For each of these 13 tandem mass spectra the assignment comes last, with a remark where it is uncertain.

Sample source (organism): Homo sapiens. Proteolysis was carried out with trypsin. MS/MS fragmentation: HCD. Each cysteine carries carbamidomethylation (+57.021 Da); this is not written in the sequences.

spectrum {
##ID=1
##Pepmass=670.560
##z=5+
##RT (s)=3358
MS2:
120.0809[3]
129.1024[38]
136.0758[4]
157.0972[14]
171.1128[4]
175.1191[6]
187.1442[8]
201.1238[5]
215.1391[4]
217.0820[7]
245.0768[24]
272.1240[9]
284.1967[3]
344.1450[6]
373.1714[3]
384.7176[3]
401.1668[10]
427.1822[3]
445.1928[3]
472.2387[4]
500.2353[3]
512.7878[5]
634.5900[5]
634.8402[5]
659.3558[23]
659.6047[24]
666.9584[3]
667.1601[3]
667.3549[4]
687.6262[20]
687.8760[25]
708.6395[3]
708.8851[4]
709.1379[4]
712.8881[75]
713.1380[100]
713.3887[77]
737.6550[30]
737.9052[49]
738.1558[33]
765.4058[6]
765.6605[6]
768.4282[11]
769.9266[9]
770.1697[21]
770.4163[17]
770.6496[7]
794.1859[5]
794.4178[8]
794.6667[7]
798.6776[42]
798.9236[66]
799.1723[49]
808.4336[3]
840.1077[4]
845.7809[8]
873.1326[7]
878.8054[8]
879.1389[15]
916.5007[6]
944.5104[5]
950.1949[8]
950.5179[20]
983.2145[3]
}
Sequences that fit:
  GVDEVTIVNILTNRSNAQRQDIAFAYQRR as its M+1 isotope [85%]
Mods: none | Share of listed intensity explained: 15%
Annotation:
a2	129.10
y22³⁺ isotope	879.14
b2	157.10
b4	401.17
b3	272.12
y22³⁺	878.81
y21³⁺	845.78
y23³⁺	916.50
y1	175.12
y8²⁺	512.79
precursor-NH3⁵⁺ 2nd isotope	667.35
Imm-Y	136.08
a5	472.24
Imm-F	120.08
a4	373.17
precursor-NH3⁵⁺ isotope	667.16
b5	500.24
precursor-NH3⁵⁺	666.96

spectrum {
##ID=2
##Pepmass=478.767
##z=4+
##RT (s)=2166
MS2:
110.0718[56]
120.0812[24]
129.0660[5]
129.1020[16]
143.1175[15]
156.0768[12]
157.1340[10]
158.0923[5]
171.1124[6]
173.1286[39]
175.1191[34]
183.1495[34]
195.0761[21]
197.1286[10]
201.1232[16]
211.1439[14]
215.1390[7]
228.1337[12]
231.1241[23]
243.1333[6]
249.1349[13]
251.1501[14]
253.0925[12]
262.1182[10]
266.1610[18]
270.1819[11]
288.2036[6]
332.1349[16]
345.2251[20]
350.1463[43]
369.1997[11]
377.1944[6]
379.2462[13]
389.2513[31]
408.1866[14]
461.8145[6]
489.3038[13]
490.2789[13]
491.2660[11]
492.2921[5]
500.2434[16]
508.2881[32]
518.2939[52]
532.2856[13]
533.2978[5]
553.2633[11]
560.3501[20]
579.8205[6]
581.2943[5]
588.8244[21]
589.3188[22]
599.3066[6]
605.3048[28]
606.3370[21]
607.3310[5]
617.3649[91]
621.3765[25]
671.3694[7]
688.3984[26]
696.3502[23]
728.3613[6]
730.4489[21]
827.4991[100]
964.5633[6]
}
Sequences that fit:
  KHLEINPDHPIVETLR as its M+1 isotope [90%]
Mods: none | Share of listed intensity explained: 58%
Annotation:
y7	827.50
y5	617.36
Imm-H	110.07
y4	518.29
int(PDH)	350.15
y1	175.12
int(PI-CO)	183.15
b4	508.29
y3	389.25
b5	621.38
y6	730.45
y10²⁺	588.82
b2	266.16
int(PI)	211.14
int(HL)	251.15
b2-NH3	249.13
b3	379.25
b4-H2O	490.28
int(IN)	228.13
int(DH)	253.09
b4-NH3	491.27
int(TL-H2O)	197.13
int(TL)	215.14
y8	964.56
y2	288.20
int(LE)	243.13
y10-H2O²⁺	579.82
y1-NH3	158.09

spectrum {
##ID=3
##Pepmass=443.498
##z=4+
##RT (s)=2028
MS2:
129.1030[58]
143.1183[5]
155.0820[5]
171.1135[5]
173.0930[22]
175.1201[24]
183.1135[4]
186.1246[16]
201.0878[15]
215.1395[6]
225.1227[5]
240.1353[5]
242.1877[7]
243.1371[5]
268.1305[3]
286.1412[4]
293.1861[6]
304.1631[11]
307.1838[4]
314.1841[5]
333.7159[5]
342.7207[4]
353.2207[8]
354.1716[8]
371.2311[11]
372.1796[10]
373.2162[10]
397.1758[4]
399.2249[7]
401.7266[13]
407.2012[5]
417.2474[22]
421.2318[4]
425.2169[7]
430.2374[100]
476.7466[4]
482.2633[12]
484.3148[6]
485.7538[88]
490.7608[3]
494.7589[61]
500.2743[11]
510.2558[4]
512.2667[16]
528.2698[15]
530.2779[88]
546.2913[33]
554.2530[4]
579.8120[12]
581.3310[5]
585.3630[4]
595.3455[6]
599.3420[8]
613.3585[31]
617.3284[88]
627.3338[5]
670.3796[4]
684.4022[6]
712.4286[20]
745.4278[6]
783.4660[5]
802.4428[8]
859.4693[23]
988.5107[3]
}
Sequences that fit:
  LKELEVAEGGKAELER [99%]
Mods: none | Share of listed intensity explained: 79%
Annotation:
y8²⁺	430.24
y10²⁺	530.28
y9-H2O²⁺	485.75
y5	617.33
y9²⁺	494.76
y4	546.29
b5	613.36
y1	175.12
y8	859.47
y3	417.25
int(AE-CO)	173.09
b6	712.43
int(GK)	186.12
int(AE)	201.09
y7²⁺	401.73
y11²⁺	579.81
int(KELE)	500.27
b3	371.23
y2	304.16
int(ELE)	372.18
y6²⁺	373.22
b3-H2O	353.22
y7	802.44
b2	242.19
b4	484.31
y6	745.43
b5-H2O	595.35
int(EL-CO)	215.14
int(GGKA)	314.18
int(EL)	243.14
int(VA)	171.11
int(EL-H2O)	225.12
b7	783.47
int(VA-CO)	143.12
b5²⁺	307.18
y8-H2O²⁺	421.23
a5	585.36
y9	988.51

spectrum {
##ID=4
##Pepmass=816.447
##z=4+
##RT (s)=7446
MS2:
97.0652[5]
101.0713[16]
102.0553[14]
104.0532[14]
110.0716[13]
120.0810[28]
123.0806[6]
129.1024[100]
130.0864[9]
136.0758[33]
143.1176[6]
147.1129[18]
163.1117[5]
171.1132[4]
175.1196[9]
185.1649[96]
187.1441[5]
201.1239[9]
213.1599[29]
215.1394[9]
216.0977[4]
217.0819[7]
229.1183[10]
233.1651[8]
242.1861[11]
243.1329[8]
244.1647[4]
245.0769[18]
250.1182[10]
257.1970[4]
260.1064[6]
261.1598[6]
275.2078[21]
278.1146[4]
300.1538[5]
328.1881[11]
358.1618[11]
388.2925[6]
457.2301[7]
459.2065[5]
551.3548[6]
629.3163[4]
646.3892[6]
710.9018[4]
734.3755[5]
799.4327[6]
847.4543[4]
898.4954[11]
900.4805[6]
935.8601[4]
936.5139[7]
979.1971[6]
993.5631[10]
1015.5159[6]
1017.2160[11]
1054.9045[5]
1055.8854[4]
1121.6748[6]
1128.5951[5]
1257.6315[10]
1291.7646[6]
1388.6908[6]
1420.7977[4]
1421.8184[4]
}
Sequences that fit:
  VLDELTLARTDLEMQIEGLKEELAYLKK as its M+1 isotope [90%]
Mods: none | Share of listed intensity explained: 74%
Annotation:
y1-H2O	129.10
a2	185.16
Imm-Y	136.08
b2	213.16
y2	275.21
y1	147.11
int(DE)	245.08
Imm-Q	101.07
Imm-M	104.05
Imm-E	102.06
y26³⁺	1017.22
int(LK)	242.19
int(LDE)	358.16
b3	328.19
int(LD)	229.12
y8	993.56
y1-NH3	130.09
int(LD-CO)	201.12
int(LT)	215.14
int(EL)	243.13
b4	457.23
int(TD)	217.08
int(MQ)	260.11
y11²⁺	646.39
int(GL-CO)	143.12
y3	388.29
y4	551.35
y11	1291.76
y27³⁺	1054.90
int(LT-CO)	187.14
int(IEG)	300.15
int(DELT)	459.21
int(GL)	171.11
y12	1420.80
y12²⁺	710.90
y24³⁺	935.86
y2-H2O	257.20

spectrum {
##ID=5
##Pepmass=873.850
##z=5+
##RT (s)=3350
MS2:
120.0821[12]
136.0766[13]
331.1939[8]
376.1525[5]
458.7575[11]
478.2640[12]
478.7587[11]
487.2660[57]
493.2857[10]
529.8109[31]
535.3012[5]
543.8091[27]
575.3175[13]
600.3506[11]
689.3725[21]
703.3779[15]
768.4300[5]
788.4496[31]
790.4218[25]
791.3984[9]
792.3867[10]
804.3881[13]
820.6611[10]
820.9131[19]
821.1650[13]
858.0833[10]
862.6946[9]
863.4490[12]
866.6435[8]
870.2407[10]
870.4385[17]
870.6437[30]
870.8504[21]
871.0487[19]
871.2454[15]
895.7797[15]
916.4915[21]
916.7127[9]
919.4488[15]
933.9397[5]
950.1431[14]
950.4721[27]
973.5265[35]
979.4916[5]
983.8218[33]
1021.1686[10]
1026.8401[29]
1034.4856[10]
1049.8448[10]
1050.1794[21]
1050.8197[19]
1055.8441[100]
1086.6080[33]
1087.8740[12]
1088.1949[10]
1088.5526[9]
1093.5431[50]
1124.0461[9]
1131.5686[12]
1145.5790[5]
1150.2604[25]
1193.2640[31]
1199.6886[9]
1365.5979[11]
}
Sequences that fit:
  TGFRQVVQGLLSETYLEAHRIVKMNKSEDDESGAGELTR as its M+1 isotope [90%]
Mods: none | Share of listed intensity explained: 67%
Annotation:
y28³⁺	1055.84
b9²⁺	487.27
y29³⁺	1093.54
b9	973.53
y26³⁺	983.82
b10	1086.61
b7	788.45
precursor-NH3⁵⁺ 2nd isotope	870.64
y27³⁺	1026.84
y25³⁺ isotope	950.47
b10²⁺	543.81
y31³⁺	1150.26
b8	916.49
precursor-NH3⁵⁺ 3rd isotope	870.85
b6	689.37
precursor-NH3⁵⁺ isotope	870.44
y24³⁺	895.78
y9	919.45
y7	703.38
y25³⁺	950.14
y5	575.32
Imm-Y	136.08
Imm-F	120.08
b9-H2O²⁺	478.26
b11²⁺	600.35
y13	1365.60
b9-NH3²⁺	478.76
b8²⁺	458.76
precursor-NH3⁵⁺	870.24
y23³⁺	858.08
y10	1034.49
y21³⁺	791.40
b11	1199.69
b10-NH3²⁺	535.30
y17²⁺	933.94

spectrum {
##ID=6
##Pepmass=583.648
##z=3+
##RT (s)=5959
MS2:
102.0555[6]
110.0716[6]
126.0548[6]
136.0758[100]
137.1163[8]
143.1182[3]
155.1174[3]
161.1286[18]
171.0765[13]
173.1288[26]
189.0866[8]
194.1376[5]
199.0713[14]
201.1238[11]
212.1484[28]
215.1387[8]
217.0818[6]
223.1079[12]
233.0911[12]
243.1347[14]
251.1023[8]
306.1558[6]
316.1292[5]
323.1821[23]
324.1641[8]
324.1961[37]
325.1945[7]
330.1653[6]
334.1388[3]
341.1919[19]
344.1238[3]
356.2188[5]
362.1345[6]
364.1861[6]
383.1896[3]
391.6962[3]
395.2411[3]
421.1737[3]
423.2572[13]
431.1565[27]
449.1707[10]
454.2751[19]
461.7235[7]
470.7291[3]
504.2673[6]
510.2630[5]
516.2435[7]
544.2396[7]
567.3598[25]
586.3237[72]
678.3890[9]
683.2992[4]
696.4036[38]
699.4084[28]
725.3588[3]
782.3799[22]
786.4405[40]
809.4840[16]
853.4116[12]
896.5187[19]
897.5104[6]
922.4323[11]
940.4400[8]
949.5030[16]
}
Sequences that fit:
  [Acetyl]-RTRKESYSIYIYK [90%]
Mods: acetylation on the N-terminus | Share of listed intensity explained: 32%
Annotation:
Imm-Y	136.08
y4	586.32
y6	786.44
y5	699.41
y7	949.50
y3	423.26
Imm-E	102.06
int(YSI)	364.19
y8-NH3²⁺	510.26

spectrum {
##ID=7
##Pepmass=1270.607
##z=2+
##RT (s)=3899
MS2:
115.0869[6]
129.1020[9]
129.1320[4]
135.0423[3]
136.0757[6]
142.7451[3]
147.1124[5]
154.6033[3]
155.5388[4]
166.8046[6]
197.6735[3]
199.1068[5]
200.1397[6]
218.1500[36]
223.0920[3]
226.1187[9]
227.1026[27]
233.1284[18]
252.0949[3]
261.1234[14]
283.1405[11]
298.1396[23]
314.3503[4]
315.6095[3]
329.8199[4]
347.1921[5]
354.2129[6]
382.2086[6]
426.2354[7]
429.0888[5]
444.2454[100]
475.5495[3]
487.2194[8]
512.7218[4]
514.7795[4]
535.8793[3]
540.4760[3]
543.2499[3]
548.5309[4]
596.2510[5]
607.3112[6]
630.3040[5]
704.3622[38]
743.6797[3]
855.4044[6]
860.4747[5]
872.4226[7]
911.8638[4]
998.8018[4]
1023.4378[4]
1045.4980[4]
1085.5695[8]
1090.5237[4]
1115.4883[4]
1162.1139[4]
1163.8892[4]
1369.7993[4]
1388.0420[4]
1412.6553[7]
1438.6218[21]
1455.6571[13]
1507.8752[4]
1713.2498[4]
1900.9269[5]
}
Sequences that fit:
  [Carbamyl]-RGPFELEAFYSDPQGVPYPEAK [90%]
Mods: carbamylation on the N-terminus | Share of listed intensity explained: 73%
Annotation:
y4	444.25
y6	704.36
y2	218.15
int(PE)	227.10
int(PEA)	298.14
b12-NH3	1438.62
int(PY-CO)	233.13
int(PY)	261.12
b12	1455.66
int(PQG)	283.14
int(PQ)	226.12
y1-H2O	129.10
y10	1085.57
int(PYPE)	487.22
y4-H2O	426.24
b7	872.42
b7-NH3	855.40
Imm-Y	136.08
y5	607.31
int(PQGV)	382.21
y2-H2O	200.14
int(PE-CO)	199.11
y3	347.19
b5	630.30
y1	147.11
b9	1090.52

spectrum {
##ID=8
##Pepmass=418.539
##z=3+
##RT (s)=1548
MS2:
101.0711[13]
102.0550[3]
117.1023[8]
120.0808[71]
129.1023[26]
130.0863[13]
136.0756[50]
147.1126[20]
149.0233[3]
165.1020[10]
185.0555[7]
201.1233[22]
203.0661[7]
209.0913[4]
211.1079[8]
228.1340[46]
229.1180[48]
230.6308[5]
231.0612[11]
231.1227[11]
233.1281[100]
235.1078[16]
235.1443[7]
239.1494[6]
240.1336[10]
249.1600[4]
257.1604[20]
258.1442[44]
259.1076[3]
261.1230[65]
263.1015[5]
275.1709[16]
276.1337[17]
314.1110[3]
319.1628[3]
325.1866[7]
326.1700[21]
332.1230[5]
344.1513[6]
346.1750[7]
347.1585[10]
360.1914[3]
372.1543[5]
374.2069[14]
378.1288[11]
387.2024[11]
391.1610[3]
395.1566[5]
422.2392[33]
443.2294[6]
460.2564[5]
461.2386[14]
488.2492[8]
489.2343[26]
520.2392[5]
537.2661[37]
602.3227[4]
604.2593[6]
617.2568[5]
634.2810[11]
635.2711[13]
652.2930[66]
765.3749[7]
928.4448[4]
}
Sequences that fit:
  VQ[Deamidated]PYLDDFQK [98%]
Mods: deamidation on Q2 | Share of listed intensity explained: 80%
Annotation:
int(PY-CO)	233.13
Imm-F	120.08
y5	652.29
int(PY)	261.12
Imm-Y	136.08
b2	229.12
y2-NH3	258.14
y4	537.27
y3	422.24
b4	489.23
y1-H2O	129.10
a2	201.12
b3	326.17
y1	147.11
y2-H2O	257.16
int(FQ)	276.13
y2	275.17
int(DF-CO)	235.11
int(PYL)	374.21
a4	461.24
y5-NH3	635.27
y1-NH3	130.09
Imm-Q	101.07
int(DD)	231.06
int(DDF)	378.13
y5-H2O	634.28
b2-H2O	211.11
y6	765.37
int(DD-CO)	203.07
int(PYLDD)	604.26
int(DF)	263.10
y4-NH3	520.24
y7	928.44
b5	602.32
int(DFQ)	391.16

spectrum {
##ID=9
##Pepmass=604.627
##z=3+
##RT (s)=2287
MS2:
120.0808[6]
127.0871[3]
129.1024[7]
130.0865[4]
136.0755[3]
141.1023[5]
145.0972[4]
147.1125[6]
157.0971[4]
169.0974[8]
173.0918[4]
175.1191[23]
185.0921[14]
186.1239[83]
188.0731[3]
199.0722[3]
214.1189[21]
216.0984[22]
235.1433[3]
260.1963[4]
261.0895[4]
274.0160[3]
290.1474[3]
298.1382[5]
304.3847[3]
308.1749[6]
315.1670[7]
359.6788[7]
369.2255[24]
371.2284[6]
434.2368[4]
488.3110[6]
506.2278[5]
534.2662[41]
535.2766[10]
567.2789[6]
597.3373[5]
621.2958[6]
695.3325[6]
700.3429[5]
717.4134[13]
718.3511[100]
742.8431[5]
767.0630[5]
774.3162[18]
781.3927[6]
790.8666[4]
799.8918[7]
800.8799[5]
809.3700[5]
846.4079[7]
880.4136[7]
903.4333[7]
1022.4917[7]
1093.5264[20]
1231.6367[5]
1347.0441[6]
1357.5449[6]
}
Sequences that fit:
  NVLGHMQQGGAPSPFDR as its M+1 isotope [90%]
Mods: none | Share of listed intensity explained: 61%
Annotation:
y6	718.35
a2	186.12
y4	534.27
y1	175.12
b2	214.12
b11	1093.53
int(PS)	185.09
int(AP)	169.10
y6²⁺	359.68
y8	846.41
y9	903.43
b10	1022.49
y5	621.30
Imm-F	120.08
y6-H2O	700.34
int(AP-CO)	141.10
y14²⁺	742.84
int(PS-CO)	157.10
y15-NH3²⁺	790.87
y2	290.15

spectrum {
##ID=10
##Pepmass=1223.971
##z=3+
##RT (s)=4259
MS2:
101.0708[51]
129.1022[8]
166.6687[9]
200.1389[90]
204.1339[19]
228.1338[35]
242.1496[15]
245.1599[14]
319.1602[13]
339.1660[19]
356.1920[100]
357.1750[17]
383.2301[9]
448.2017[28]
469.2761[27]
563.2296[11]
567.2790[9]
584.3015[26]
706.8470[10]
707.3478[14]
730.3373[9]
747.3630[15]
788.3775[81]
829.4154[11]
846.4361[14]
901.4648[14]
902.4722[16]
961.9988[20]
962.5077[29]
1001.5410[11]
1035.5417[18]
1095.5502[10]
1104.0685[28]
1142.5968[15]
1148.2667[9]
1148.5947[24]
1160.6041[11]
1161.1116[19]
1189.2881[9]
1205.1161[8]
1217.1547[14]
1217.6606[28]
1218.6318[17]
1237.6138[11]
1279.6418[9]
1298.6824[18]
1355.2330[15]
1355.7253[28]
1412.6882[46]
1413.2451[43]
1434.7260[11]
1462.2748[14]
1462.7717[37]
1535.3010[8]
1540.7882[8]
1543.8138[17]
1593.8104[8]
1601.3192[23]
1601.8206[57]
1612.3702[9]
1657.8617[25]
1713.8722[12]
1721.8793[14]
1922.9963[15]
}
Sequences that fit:
  NLQLDYVDLYLIHFPVSVKPGEEVIPKDEN[Deamidated]GK [99%]
Mods: deamidation on N30 | Share of listed intensity explained: 86%
Annotation:
b3	356.19
a2	200.14
y7	788.38
y28²⁺ isotope	1601.82
Imm-Q	101.07
y13	1412.69
y26²⁺ isotope	1462.77
b2	228.13
y18²⁺ isotope	962.51
y24²⁺ isotope	1355.73
y22²⁺ isotope	1217.66
y20²⁺	1104.07
y4	448.20
b4	469.28
b5	584.30
y29²⁺	1657.86
y30³⁺ isotope	1148.59
y28²⁺	1601.32
y18²⁺	962.00
y21²⁺ isotope	1161.11
y2	204.13
b3-NH3	339.17
y23²⁺	1298.68
y19²⁺	1035.54
int(QLD)	357.18
y27²⁺	1543.81
int(LQ)	242.15
y18	1923.00
b6	747.36
y24²⁺	1355.23
y22²⁺	1217.15
y13²⁺ isotope	707.35
b7	846.44
y8	901.46
y26²⁺	1462.27
y30²⁺	1721.88
y3	319.16
b10	1237.61
y21²⁺	1160.60
y5	563.23
b7-NH3	829.42
y20-NH3²⁺	1095.55
y13²⁺	706.85
int(PVSV)	383.23
b6-NH3	730.34
y30³⁺	1148.27
b5-NH3	567.28
y14	1540.79
y27-NH3²⁺	1535.30
y1-H2O	129.10

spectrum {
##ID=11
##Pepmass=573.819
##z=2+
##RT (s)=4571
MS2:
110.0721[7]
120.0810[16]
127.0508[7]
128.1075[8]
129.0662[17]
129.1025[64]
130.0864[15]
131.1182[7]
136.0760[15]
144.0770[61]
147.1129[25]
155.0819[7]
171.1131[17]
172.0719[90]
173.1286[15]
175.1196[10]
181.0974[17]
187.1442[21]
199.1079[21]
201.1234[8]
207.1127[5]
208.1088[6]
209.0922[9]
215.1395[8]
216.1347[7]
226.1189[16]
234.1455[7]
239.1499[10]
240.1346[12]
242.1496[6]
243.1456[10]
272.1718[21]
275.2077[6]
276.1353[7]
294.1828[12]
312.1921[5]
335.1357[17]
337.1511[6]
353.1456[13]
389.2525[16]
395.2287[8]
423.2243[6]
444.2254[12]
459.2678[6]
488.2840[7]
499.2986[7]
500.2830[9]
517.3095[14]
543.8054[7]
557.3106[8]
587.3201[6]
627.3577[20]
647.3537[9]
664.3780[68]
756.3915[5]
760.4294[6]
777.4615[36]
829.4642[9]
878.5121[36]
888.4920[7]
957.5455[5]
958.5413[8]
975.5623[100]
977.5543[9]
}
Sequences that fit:
  [Carbamyl]-QPTIFQNKK [99%]
Mods: carbamylation on the N-terminus | Share of listed intensity explained: 70%
Annotation:
y8	975.56
b1	172.07
y5	664.38
y1-H2O	129.10
a1	144.08
y6	777.46
y7	878.51
y1	147.11
int(PT)	199.11
int(TI-CO)	187.14
int(PT-H2O)	181.10
int(PT-CO)	171.11
y3	389.25
Imm-F	120.08
y1-NH3	130.09
y4	517.31
b3-NH3	353.15
int(PTI-H2O)	294.18
int(NK)	243.15
y4-NH3	500.28
y5-NH3	647.35
y8-NH3	958.54
int(TI)	215.14
y4-H2O	499.30
int(FQ)	276.14
y8²⁺	488.28
int(PTIFQ)	587.32
y2	275.21
y6-NH3	760.43
int(PTI)	312.19
y8-H2O	957.55

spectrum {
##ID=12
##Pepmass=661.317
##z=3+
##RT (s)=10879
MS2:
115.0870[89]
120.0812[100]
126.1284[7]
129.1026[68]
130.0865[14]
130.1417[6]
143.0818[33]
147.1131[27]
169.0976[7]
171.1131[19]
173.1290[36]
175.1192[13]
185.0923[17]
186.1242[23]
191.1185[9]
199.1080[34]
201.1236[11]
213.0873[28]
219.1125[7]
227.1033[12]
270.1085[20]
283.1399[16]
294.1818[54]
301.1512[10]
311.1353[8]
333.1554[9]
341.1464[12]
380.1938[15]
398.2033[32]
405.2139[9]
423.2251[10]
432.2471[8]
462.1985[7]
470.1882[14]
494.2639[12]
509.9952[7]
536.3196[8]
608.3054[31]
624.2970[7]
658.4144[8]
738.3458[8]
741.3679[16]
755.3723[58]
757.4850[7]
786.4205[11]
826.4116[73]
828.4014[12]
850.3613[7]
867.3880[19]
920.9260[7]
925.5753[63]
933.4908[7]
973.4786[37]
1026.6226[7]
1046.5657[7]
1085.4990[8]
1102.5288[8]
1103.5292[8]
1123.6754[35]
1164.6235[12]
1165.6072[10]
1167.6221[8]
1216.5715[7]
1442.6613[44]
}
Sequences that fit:
  [Carbamyl]-VPDGKPENEFAFNAEFK [99%]
Mods: carbamylation on the N-terminus | Share of listed intensity explained: 70%
Annotation:
Imm-F	120.08
a1	115.09
y7	826.41
y1-H2O	129.10
y6	755.37
y2	294.18
y12	1442.66
y8	973.48
int(PE-CO)	199.11
b1	143.08
int(PDGK)	398.20
y5	608.31
int(PD)	213.09
y1	147.11
int(GK)	186.12
int(PDG)	270.11
int(PD-CO)	185.09
int(PENE)	470.19
y1-NH3	130.09
int(PEN)	341.15
y4	494.26
int(PE)	227.10
y3	423.23
int(DGK)	301.15
int(AFN)	333.16
y3-H2O	405.21
int(FA-CO)	191.12
y9-NH3	1085.50
y9 isotope	1103.53
y9	1102.53
y6-NH3	738.35
int(FA)	219.11
int(NEFA)	462.20
y10	1216.57
int(PDGKPE)	624.30

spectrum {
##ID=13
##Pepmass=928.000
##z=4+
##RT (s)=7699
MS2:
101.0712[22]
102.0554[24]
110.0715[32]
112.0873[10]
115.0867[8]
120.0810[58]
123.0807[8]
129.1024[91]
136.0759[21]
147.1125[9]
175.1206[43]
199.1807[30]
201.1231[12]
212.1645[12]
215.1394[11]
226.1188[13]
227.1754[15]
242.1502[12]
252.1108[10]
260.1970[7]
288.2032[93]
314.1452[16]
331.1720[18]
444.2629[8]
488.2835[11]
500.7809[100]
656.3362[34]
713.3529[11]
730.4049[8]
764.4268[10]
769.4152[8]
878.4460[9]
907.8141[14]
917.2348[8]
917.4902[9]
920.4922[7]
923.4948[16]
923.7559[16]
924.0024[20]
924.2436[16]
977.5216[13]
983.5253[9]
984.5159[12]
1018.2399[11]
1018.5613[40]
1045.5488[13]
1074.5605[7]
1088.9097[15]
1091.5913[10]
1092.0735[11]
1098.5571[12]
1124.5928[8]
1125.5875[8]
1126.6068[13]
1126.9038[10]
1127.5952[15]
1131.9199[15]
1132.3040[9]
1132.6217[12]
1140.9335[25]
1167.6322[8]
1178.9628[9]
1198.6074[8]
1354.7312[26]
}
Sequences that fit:
  SSRLPDIFEAQIAGLRGQLEALQVDGGRLEAELR as its M+1 isotope [70%]
  SSRLPDIFEAQ[Deamidated]IAGLRGQLEALQVDGGRLEAELR [15%]
Annotation (top candidate):
y9²⁺	500.78
y2	288.20
Imm-F	120.08
y1	175.12
b19-NH3²⁺	1018.56
b6	656.34
b25²⁺	1354.73
b32³⁺	1140.93
Imm-E	102.06
Imm-Q	101.07
b3	331.17
precursor-NH3⁴⁺	923.49
b3-NH3	314.15
y30³⁺	1088.91
y18²⁺	977.52
b9	1045.55
y31³⁺	1126.61
int(QI)	242.15
b10-H2O	1098.56
y4	488.28
y28³⁺	1018.24
Imm-R-NH3	112.09
b20²⁺	1091.59
y9-NH3	983.53
b4	444.26
y22-NH3²⁺	1167.63
y6	730.40
b7	769.42